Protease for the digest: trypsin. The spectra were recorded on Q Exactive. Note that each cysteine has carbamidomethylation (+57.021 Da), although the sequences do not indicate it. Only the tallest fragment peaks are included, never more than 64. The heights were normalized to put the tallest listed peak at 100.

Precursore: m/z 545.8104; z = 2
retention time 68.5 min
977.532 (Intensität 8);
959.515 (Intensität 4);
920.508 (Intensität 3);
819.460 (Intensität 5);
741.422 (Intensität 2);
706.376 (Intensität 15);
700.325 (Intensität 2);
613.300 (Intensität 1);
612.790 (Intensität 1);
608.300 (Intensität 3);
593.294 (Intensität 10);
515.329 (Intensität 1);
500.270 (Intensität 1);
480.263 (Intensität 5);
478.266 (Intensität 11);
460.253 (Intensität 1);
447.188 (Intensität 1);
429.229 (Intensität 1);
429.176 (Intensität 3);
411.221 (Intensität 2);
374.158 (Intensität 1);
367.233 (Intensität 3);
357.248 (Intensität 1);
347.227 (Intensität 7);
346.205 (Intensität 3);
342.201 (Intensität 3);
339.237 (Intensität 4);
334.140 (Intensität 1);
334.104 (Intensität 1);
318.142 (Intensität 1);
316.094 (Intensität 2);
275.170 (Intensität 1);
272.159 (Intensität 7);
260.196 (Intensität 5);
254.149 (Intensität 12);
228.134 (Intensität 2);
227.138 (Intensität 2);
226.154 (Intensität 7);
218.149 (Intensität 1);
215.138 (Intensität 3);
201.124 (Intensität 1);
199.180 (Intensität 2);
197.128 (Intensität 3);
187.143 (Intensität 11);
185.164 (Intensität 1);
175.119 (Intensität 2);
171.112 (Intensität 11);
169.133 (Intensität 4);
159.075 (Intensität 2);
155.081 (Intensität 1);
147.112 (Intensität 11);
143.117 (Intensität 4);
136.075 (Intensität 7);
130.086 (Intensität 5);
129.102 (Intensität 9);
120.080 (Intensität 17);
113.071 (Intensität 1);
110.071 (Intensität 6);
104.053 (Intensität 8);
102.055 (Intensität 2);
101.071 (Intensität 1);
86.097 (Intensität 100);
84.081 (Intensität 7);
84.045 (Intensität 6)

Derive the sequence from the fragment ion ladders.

A neutral mass of 1089.606 Da follows from the precursor at m/z 545.8104 with charge 2+.

With water plus a proton (19.018) as the starting point, the y ladder from the C-terminus reads:
y1 147.112: +128.094 = K
y2 260.196: +113.084 = L/I
y3 347.227: +87.031 = S
y4 478.266: +131.039 = M
y5 593.294: +115.028 = D
y6 706.376: +113.082 = L/I
y7 819.460: +113.084 = L/I
y8 920.508: +101.048 = T
y9 977.532: +57.024 = G
How far from the last y ion to MH+? 113.08 = L/I

b ions, from the N-terminus, starting at a proton (1.007):
b2 171.112: +170.105 = possibly A + V, or G + L/I
b3 272.159: +101.047 = T

The peptide assignment is IGTLLDMSLK, for which the calculated mass is 1089.610 Da. The steps do not tell L from I, so the letters chosen there are not shown by the ladders.

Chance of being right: 0.99
Peak labels:
  84.08 K-17 immonium
  86.10 L/I immonium
  104.05 M immonium
  129.10 y1-18
  130.09 y1-17
  143.12 a2
  147.11 y1
  159.08 int(GT)
  171.11 b2
  187.14 int(TL-28)
  197.13 int(TL-18)
  201.12 int(SL)
  215.14 int(TL)
  254.15 b3-18
  260.20 y2
  272.16 b3
  316.09 int(DMS-18)
  334.10 int(DMS)
  342.20 int(LLD)
  347.23 y3
  367.23 b4-18
  447.19 int(LDMS)
  460.25 y4-18
  478.27 y4
  480.26 y9-18^2
  593.29 y5
  706.38 y6
  819.46 y7
  920.51 y8
  959.52 y9-18
  977.53 y9